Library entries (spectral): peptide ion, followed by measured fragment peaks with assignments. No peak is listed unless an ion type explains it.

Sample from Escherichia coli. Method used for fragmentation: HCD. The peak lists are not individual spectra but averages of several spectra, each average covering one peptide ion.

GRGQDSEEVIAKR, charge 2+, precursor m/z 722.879
158.093	5	y1-NH3
175.119	100	y1
197.103	12	b2-NH3
214.130	13	b2
514.236	53	b5
586.403	12	y5
607.310	15	y11-H2O²⁺
713.873	27	parent-H2O²⁺
714.367	75	parent-NH3²⁺
859.353	11	b8
931.519	47	y8
958.419	6	b9
1046.544	7	y9
1071.503	7	b10
1142.538	7	b11
1231.623	17	y11
1270.637	45	b12
Probability: 99%